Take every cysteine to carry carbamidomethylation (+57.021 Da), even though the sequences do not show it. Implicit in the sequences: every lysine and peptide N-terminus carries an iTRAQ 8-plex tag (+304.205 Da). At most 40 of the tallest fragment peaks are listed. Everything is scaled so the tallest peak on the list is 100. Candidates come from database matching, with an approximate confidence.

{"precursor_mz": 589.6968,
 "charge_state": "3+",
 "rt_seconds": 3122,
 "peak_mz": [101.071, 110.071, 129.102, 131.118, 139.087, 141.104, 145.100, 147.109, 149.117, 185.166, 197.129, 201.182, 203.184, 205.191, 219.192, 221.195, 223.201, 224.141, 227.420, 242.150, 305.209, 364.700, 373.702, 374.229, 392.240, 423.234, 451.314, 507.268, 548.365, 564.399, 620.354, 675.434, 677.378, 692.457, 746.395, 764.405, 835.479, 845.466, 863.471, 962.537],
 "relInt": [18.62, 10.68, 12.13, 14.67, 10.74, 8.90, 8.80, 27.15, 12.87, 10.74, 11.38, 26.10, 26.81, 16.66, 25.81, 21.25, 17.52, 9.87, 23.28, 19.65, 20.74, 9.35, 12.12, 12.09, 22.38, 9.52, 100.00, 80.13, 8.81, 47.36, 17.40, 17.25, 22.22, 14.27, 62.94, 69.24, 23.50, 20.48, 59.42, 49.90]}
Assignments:
m/z 451.314: y1
m/z 507.268: b2
m/z 764.405: b5
m/z 746.395: b5-H2O
m/z 863.471: b6
m/z 962.537: b7
m/z 564.399: y2
m/z 835.479: a6
m/z 392.240: b1
m/z 677.378: b4
m/z 305.209: intact tag
m/z 845.466: b6-H2O
m/z 242.150: int(LQ)
m/z 101.071: Imm-Q
m/z 620.354: b3
m/z 675.434: y3-NH3
m/z 692.457: y3
Candidates, best first:
1. SN(deam)LGSVVLQLK - 99%
Modified residues: deamidation on N2 | Molecular formula: C65[13C]14H139N19[15N]2O23 | Mass error: -4.4 ppm | Intensity explained: 66% | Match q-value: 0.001 | Order not shown by the fragments: none

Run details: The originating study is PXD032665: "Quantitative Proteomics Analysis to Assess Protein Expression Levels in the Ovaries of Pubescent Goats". Source organism: Capra hircus. Conditions of this sample: strain: Anhui white goat; material: ovary; itraq mix: prepubertal and pubertal ovaries. Digestion was done with trypsin. Data acquired on Q Exactive HF.